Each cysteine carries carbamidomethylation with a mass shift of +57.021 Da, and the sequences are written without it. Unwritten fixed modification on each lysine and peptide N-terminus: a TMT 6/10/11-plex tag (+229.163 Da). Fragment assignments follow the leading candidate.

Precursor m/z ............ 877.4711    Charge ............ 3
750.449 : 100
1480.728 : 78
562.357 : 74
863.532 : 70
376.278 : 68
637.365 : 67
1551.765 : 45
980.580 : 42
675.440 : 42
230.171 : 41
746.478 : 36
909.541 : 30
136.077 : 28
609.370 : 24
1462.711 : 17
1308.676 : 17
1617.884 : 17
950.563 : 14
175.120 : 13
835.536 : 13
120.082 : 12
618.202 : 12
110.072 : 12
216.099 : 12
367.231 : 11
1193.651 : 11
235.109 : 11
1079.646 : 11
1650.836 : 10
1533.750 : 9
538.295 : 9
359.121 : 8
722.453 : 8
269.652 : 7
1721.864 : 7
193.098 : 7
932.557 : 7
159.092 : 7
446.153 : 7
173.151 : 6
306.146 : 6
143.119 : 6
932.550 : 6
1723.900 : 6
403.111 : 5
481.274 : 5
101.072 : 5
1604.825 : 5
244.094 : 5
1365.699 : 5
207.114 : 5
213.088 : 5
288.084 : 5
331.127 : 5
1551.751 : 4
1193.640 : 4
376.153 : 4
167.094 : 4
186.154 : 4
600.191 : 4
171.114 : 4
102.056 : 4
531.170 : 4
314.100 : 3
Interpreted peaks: y1 (376.278) | y2 (562.357) | y3 (675.440) | y4 (746.478) | y5 (909.541) | y6 (980.580) | y7 (1079.646) | b1 (367.231) | b2 (481.274) | b3 (538.295) | b3++ (269.652) | b4 (637.365) | b5 (750.449) | b6 (863.532) | b7 (950.563) | b9 (1193.651) | b10 (1308.676) | b11 (1365.699) | b12 (1480.728) | b13 (1551.765) | b14 (1650.836) | b15 (1721.864) | b7-H2O (932.550) | b12-H2O (1462.711) | b13-H2O (1533.750) | a4 (609.370) | a5 (722.453) | a6 (835.536) | AV-CO internal (143.119) | AV internal (171.114) | AY-CO internal (207.114) | SQ internal (216.099) | AY internal (235.109) | QD internal (244.094) | DDG internal (288.084) | AYA internal (306.146) | SQD internal (331.127) | QDD internal (359.121) | DDGD internal (403.111) | SQDD internal (446.153) | Imm-Q (101.072) | Imm-H (110.072) | Imm-Y (136.077) | Imm-W (159.092) | intact tag (230.171)
Proposed peptide: HNGVLISQDDGDAVAYALWK
Assignment confidence: 99%
Modifications: only the fixed ones
Chemical formula: C113[13C]8H186N28[15N]2O35
Calculated monoisotopic mass: 2629.3906 Da
Error: +0.3 ppm
Intensity explained: 89%
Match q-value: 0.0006
Source protein: Large ribosomal subunit assembly factor BipA (typA, Q0K9D1)
Order not shown by the fragments: Q8-D9

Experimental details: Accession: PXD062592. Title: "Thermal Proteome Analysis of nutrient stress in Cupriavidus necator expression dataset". The origin of the sample is Cupriavidus necator H16. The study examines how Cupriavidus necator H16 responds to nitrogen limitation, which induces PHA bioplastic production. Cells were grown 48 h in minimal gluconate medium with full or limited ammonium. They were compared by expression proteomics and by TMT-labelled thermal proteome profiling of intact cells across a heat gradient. Sample details: strain: H16; material: cells. Proteins were cut into peptides with trypsin. The instrument was Q Exactive. The peak lists were processed by MaxQuant, which moves fragments of known charge to their 1+ m/z.